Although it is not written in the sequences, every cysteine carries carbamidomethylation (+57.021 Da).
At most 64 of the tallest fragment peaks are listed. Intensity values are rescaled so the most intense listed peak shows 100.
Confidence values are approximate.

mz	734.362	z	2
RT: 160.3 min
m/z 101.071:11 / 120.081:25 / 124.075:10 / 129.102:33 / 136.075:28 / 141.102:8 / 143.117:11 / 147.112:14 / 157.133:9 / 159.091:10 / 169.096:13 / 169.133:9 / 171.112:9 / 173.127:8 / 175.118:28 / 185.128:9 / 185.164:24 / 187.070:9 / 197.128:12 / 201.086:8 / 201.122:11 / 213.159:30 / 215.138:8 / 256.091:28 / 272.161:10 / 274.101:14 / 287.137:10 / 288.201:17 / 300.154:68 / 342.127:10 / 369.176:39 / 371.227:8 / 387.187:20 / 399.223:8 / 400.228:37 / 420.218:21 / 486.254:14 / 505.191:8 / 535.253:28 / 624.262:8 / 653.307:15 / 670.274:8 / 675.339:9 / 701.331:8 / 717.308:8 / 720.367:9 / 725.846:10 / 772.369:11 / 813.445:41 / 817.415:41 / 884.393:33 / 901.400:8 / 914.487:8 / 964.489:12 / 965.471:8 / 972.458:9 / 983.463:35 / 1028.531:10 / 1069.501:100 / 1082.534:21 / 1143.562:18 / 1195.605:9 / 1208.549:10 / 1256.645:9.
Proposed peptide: ADLVPAEAWDPQR (very strong)
Chemical formula: C65H98N18O21
Monoisotopic mass: 1466.7154 Da
Intensity explained: 38%
Bond coverage: 8 of 12
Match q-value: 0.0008
Neutral mass: 1466.709 Da
Order not fixed by the main ion series: A1-D2, A6-E7, W9-D10, P11-Q12
Marked peaks:
175.118 y1
400.228 y3
701.331 y5
772.369 y6
972.458 y8
1069.501 y9
535.253 y9^2
187.070 b2
300.154 b3
399.223 b4
884.393 y7-NH3
272.161 a3
371.227 a4
725.846 prec-NH3^2
369.176 int PAEA
101.071 imm Q
159.091 imm W

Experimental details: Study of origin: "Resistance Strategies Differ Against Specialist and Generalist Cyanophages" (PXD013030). The sample: organism: Synechococcus; treatment: cyanophage infection. Protein cleavage by trypsin. Fragment spectra were generated by HCD and measured on Q Exactive.